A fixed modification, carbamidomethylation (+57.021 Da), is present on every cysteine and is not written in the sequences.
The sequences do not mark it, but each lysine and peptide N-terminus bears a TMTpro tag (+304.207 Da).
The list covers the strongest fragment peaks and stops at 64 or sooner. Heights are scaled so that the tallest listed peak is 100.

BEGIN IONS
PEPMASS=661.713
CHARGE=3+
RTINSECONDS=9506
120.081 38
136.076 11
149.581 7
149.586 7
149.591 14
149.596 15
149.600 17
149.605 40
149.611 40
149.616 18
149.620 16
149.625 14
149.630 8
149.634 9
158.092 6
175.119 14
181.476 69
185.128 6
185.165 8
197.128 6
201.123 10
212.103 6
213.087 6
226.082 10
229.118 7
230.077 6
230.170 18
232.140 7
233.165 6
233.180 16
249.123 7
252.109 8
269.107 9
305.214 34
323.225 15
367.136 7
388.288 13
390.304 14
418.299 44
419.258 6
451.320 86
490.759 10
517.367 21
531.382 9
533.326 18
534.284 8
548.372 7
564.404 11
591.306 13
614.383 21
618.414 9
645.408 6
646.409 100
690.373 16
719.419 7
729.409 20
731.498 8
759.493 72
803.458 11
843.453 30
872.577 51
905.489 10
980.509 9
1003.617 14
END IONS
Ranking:
- LVELLMHNDYK, probability 99%
Molecular formula: C78[13C]14H149N17[15N]4O24S
Matched intensity: 51%
Order not shown by the fragments: none
Ions assigned:
mz,ion
646.409,b3
451.320,y1
759.493,b4
872.577,b5
418.299,b1
305.214,cleaved tag
843.453,y4
517.367,b2
614.383,y2
729.409,y3
390.304,a1
1003.617,b6
136.076,Imm-Y
490.759,y5^2
201.123,internal VE-CO
980.509,y5
618.414,a3
269.107,internal MH
731.498,a4
252.109,internal HN
229.118,internal VE
367.136,internal HND
230.077,internal ND

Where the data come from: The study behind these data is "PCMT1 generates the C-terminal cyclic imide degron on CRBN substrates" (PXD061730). Species in the dataset: Homo sapiens and Mus musculus. Sample conditions: run type: fraction series; material: hippocampus; tmt channels: wild type and Crbn knockout mice (4 each); fraction: 7. The peptides come from proteins digested with trypsin. The mass spectrometer used was Orbitrap Eclipse, with HCD as the fragmentation method.